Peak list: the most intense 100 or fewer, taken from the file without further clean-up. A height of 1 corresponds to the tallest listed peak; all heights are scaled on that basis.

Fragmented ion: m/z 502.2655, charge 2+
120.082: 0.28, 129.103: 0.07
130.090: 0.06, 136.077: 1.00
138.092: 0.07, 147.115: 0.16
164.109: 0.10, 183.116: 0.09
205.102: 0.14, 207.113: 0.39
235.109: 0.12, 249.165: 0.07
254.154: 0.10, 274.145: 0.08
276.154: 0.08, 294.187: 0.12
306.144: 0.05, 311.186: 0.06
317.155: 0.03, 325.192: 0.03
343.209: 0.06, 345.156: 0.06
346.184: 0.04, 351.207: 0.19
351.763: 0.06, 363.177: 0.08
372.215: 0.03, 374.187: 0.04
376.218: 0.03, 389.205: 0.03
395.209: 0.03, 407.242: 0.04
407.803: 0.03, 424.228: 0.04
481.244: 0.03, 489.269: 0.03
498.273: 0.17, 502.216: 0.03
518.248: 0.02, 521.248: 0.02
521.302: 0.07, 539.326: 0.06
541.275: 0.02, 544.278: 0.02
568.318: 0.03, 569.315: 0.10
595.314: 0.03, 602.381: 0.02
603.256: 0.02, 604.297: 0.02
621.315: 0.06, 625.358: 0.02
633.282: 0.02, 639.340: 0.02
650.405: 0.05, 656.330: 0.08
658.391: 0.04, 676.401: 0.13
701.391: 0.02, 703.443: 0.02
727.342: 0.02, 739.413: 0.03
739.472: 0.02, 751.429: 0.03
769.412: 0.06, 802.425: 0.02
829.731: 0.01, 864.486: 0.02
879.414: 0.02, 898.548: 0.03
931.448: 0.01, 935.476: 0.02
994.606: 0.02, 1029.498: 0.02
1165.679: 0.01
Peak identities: imm(F) (120.08) | y1-H2O (129.10) | imm(Y) (136.08) | y1 (147.12) | a2 (207.11) | b2 (235.11) | y2 (294.19) | y3 (351.21) | y7-H2O++ (376.22) | y4-NH3 (481.24) | y4 (498.27) | y5 (569.32) | y6 (656.33) | y7-H2O (751.43) | y7 (769.41)
ID: AYLSAFGFK - 0.99
Explained intensity: 53%; Backbone bonds with an ion: 7 of 8; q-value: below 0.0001; Protein match: Energy-dependent translational throttle protein EttA (ettA, Q8NMW0); Neutral mass: 1002.516 Da

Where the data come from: Species sampled: Corynebacterium glutamicum ATCC 13032. Sample details: strain: ATCC 13032; genotype: wild type; material: cells; medium: glucose minimal medium; time: late exponential phase; treatment: regular iron; dose: 36 µM iron. enzyme=trypsin. Spectra from TripleTOF 6600.